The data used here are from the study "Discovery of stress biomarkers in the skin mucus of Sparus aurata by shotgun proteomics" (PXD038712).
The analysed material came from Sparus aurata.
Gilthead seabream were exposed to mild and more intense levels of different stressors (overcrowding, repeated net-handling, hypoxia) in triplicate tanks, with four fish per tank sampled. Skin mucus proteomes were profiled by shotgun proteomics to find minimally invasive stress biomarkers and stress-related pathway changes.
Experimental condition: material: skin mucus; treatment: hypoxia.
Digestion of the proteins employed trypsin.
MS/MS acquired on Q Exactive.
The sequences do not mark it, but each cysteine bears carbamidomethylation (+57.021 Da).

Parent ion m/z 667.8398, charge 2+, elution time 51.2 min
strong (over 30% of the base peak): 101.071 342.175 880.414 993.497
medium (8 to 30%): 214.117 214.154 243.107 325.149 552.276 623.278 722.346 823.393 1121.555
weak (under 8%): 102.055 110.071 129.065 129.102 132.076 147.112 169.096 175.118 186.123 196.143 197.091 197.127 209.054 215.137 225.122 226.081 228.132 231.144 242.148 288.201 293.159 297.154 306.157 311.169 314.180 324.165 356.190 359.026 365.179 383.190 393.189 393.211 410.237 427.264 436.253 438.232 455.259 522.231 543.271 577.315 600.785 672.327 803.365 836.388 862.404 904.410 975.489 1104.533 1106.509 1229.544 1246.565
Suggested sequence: VNQIGTVTESMR
Confidence: 99%
Calculated mass: 1333.6660 Da; Backbone bonds with an ion: 10 of 11; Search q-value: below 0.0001; Protein's organism: Sparus aurata; Measured neutral mass: 1333.665 Da
Fragment matches: 101.071 [immonium Q]; 102.055 [immonium E]; 175.118 [y1]; 186.123 [a2]; 197.091 [b2-NH3]; 214.117 [b2]; 214.154 [int(QI-CO)]; 242.148 [int(QI)]; 243.107 [int(NQ)]; 306.157 [y2]; 314.180 [a3]; 324.165 [b3-H2O]; 325.149 [b3-NH3]; 342.175 [b3]; 356.190 [int(NQI)]; 393.189 [y3]; 427.264 [a4]; 438.232 [b4-NH3]; 455.259 [b4]; 522.231 [y4]; 552.276 [y10-H2O^2]; 623.278 [y5]; 722.346 [y6]; 823.393 [y7]; 862.404 [y8-H2O]; 880.414 [y8]; 975.489 [y9-H2O]; 993.497 [y9]; 1104.533 [y10-NH3]; 1121.555 [y10]